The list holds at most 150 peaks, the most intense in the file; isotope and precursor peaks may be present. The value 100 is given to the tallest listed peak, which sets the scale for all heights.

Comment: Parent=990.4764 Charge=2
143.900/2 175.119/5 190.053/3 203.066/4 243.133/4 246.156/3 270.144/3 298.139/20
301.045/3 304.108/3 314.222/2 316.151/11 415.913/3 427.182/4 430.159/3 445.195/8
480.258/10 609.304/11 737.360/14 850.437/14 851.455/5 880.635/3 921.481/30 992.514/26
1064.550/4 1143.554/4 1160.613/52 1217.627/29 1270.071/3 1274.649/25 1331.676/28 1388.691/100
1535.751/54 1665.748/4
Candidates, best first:
  DSLEFGGGGPAAALQEYAAR: 0.99
Modified residues: none | Monoisotopic mass: 1978.9385 Da | Error: -0.1 ppm | Share of listed intensity explained: 91% | Backbone bonds with an ion: 16 of 19 | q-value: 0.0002 | Precursor neutral mass: 1978.938 Da
Annotated peaks: 175.119 y1, 203.066 b2, 243.133 internal LE, 246.156 y2, 298.139 b3-18, 316.151 b3, 427.182 b4-18, 445.195 b4, 480.258 y4, 609.304 y5, 737.360 y6, 850.437 y7, 921.481 y8, 992.514 y9, 1160.613 y11, 1217.627 y12, 1274.649 y13, 1331.676 y14, 1388.691 y15, 1535.751 y16

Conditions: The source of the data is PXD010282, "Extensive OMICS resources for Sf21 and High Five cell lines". The study covers Spodoptera frugiperda and Trichoplusia ni. Conditions of this sample: strain: High Five; material: cells; extract: tryptic peptides, high pH reversed-phase prefractionated; method: MaxQuant Andromeda peak list, HCD FTMS. Peptides were generated by digestion with trypsin. The software merged each recognised isotope cluster into one peak at charge 1.